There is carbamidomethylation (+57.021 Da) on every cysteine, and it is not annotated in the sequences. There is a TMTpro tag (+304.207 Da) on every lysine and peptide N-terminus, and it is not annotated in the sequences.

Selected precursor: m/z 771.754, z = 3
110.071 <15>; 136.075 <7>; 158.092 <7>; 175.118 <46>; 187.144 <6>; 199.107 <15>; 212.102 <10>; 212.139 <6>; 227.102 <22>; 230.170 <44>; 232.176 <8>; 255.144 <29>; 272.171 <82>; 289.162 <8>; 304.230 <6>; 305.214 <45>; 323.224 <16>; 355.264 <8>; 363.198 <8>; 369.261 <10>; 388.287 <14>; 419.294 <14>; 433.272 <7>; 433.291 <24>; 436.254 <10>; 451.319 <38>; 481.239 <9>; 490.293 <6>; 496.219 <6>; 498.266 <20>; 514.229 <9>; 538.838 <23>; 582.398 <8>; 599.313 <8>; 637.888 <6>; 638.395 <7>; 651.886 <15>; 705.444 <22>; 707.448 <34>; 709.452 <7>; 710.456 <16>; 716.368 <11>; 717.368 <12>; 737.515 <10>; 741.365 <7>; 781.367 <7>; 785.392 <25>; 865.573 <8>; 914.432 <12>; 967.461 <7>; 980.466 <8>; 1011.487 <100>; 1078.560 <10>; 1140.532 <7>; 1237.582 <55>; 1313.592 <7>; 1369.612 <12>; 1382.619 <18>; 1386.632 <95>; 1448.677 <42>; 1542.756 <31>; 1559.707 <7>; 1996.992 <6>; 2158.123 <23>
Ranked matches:
#1 KQPNPEPEWTPEPR (confidence 99%)
Modified residues: only the fixed ones
Chemical formula: C92[13C]14H163N23[15N]4O30
Monoisotopic mass: 2312.2410 Da
Cleavages seen: 11 of 13
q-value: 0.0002
Protein: Proline-rich coiled-coil 2B (Prrc2b, F8WHT3)
Neutral mass: 2312.240 Da
Assigned peaks: 158.09 y1-NH3; 175.12 y1; 199.11 int TP; 212.10 int PN; 227.10 int PE; 255.14 y2-NH3; 272.17 y2; 305.21 tag ion; 369.26 b1(2+); 433.29 b2(2+); 481.24 y4-NH3; 498.27 y4; 514.23 int PEWT; 538.84 b4(2+); 599.31 y5; 651.89 b6(2+); 737.52 b1; 785.39 y6; 865.57 b2; 914.43 y7; 1011.49 y8; 1140.53 y9; 1237.58 y10; 1448.68 y12; 1559.71 y13-NH3

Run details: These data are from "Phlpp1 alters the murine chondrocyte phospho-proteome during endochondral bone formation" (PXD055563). Taxonomy: Mus musculus. Digestion: trypsin. MS instrument: Orbitrap Fusion Lumos.